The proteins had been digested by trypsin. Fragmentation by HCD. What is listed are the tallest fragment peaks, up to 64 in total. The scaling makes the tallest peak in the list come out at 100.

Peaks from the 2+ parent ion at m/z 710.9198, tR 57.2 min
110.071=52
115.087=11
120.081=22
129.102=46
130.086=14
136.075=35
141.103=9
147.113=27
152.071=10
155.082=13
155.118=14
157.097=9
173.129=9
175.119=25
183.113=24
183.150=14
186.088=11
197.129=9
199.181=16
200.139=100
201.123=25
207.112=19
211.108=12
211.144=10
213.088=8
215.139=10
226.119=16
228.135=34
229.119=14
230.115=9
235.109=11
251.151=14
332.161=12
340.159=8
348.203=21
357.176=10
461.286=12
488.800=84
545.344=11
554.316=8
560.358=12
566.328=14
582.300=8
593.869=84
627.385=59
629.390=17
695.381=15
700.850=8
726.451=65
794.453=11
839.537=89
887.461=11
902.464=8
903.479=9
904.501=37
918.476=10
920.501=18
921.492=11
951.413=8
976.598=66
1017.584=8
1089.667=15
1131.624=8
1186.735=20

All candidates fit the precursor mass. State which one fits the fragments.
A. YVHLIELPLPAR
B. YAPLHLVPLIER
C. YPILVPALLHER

Answer: B (YAPLHLVPLIER). For the b and y ions, the match counts are 2 for A, 17 for B and 2 for C.

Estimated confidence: confident, 99%
Fragment annotation: {"839.537": "y7", "593.869": "y10(2+)", "488.800": "y8(2+)", "976.598": "y8", "726.451": "y6", "627.385": "y5", "110.071": "immonium H", "136.075": "immonium Y", "175.119": "y1", "348.203": "b6(2+)", "1186.735": "y10", "207.112": "a2", "629.390": "y11(2+)", "1089.667": "y9", "695.381": "b6", "183.150": "internal PL-CO", "251.151": "internal LH", "560.358": "internal PLHLV", "461.286": "internal PLHL", "332.161": "b3", "794.453": "b7", "235.109": "b2", "545.344": "y9(2+)", "211.144": "internal PL", "197.129": "internal VP", "582.300": "b5"}